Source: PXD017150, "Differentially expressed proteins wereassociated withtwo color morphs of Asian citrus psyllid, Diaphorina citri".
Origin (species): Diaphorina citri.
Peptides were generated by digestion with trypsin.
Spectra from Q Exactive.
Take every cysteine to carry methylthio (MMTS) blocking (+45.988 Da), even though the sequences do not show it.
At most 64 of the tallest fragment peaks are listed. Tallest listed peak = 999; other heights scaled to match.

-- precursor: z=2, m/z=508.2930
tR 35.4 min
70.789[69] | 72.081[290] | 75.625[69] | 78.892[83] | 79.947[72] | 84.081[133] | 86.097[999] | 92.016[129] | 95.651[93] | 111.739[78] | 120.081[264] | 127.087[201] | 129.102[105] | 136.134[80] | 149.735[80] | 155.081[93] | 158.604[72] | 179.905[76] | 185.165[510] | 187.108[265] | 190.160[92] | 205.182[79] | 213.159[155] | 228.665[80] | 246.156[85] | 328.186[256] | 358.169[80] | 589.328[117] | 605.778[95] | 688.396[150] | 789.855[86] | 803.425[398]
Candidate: IVDVLTEAR
How sure: confident, 99%
Competing matches: none close
Formula: C44H78N12O15
Monoisotopic mass: 1014.5710 Da
Precursor mass error: +0.5 ppm
Bonds covered: 4 of 8
Ion assignments:
imm(V)	72.081
imm(L/I)	86.097
a2	185.165
b2	213.159
y2	246.156
b3	328.186
y3-NH3	358.169
y5	589.328
y6	688.396
y7	803.425